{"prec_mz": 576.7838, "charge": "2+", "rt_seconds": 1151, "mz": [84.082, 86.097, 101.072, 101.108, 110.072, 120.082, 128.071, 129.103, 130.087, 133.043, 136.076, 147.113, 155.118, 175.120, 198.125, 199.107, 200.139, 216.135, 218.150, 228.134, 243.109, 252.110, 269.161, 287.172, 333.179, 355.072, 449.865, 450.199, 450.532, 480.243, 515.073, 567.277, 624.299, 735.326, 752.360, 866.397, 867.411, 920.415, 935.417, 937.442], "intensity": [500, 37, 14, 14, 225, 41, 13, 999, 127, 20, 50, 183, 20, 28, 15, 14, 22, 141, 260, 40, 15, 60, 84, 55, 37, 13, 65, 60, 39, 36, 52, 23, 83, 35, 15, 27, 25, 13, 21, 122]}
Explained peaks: 129.103 is y1-18, 84.082 is imm. K-17, 218.150 is y2, 147.113 is y1, 216.135 is b2, 130.087 is y1-17, 937.442 is y9, 269.161 is b3-18, 624.299 is y6, 287.172 is b3, 120.082 is imm. F, 333.179 is y3, 480.243 is y4, 735.326 is y7-17, 866.397 is y8, 567.277 is y5, 200.139 is y2-18, 935.417 is b9, 198.125 is b2-18, 752.360 is y7, 101.108 is imm. K, 199.107 is b2-17, 101.072 is imm. Q, 920.415 is y9-17
Candidate: SKANQGSFDAK, very high
Measured neutral mass: 1151.553 Da

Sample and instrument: The sample was obtained from Arabidopsis thaliana. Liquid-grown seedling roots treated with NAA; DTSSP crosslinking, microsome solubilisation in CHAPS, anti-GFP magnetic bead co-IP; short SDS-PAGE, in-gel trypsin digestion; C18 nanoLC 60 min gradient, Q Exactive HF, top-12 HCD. Sample conditions: strain: Col-0; material: roots; treatment: naphthyl acetic acid; dose: 5 µM; time: 3 days after treatment (17 days growth); medium: 0.3x Murashige and Skoog, 1% sucrose, liquid; extract: anti-GFP co-immunoprecipitation of crosslinked microsomes. Digestion of the proteins employed trypsin.